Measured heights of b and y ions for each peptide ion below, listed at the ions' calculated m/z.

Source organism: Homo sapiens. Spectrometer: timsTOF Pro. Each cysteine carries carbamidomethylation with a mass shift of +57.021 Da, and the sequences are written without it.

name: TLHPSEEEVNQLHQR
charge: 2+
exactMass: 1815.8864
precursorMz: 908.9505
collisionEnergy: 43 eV
mass: [352.198,665.325,795.422,923.411,1023.533,1465.703]
ab: [1000,796,636,508,491,568]
assignment: ["b3","b6","y6","b8","y8","y12"]

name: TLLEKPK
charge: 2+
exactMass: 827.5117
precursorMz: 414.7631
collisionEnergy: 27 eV
mass: [215.139,244.166,328.223,372.261,501.303,614.387,682.413,727.471]
ab: [152,162,162,197,229,1000,116,259]
assignment: ["b2","y2","b3","y3","y4","y5","b6","y6"]

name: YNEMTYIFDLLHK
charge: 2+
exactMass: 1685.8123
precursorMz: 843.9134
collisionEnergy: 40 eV
mass: [284.172,397.256,407.156,510.340,538.197,639.244,772.435,885.519,915.392,1048.583,1149.630,1280.671,1409.713]
ab: [828,672,1000,539,719,969,734,367,359,938,680,922,406]
assignment: ["y2","y3","b3","y4","b4","b5","y6","y7","b7","y8","y9","y10","y11"]

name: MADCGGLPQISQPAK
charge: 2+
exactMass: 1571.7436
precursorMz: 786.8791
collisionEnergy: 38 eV
mass: [315.203,318.112,443.261,478.142,530.293,535.164,592.185,643.377,705.269,771.436,802.322,868.489,930.381,981.573,1038.594,1043.465,1095.616,1130.497,1255.646,1258.555]
ab: [96,277,115,152,289,125,176,115,188,72,187,1000,287,199,426,184,312,113,176,47]
assignment: ["y3","b3","y4","b4","y5","b5","b6","y6","b7","y7","b8","y8","b9","y9","y10","b10","y11","b11","y12","b12"]

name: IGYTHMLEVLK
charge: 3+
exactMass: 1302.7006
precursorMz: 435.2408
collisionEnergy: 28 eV
mass: [359.265,485.773,488.308,595.816,601.392,703.323,732.432,816.407,869.491,970.539]
ab: [493,1000,416,636,435,649,364,65,370,182]
assignment: ["y3","y8²⁺","y4","y10²⁺","y5","b6","y6","b7","y7","y8"]

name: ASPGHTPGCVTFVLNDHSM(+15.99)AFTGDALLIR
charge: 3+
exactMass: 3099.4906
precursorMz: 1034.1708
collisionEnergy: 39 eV
mass: [450.210,533.243,551.257,585.408,724.372,827.388,858.504,944.983,1076.610,1122.004,1258.552,1275.628,1310.677,1326.151]
ab: [831,438,838,700,1000,746,639,677,685,362,569,846,369,900]
assignment: ["b5","b11²⁺","b6","y5","y13²⁺","b16²⁺","y8","y17²⁺","y10","b21²⁺","b24²⁺","y23²⁺","y12","y24²⁺"]

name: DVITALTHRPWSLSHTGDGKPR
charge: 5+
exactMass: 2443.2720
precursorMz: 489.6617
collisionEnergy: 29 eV
mass: [272.172,400.267,457.288,572.315,613.356,629.337,730.384,867.443,954.475]
ab: [548,385,536,380,54,723,1000,530,175]
assignment: ["y2","y3","y4","y5","b6","y6","y7","y8","y9"]

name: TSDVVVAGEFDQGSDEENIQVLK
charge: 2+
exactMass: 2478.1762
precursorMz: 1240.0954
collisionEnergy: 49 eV
mass: [359.265,403.182,487.324,502.251,600.408,601.319,672.356,843.493,858.420,1005.489,1174.595,1231.616]
ab: [597,309,497,1000,678,711,631,618,631,725,497,335]
assignment: ["y3","b4","y4","b5","y5","b6","b7","y7","b9","b10","y10","y11"]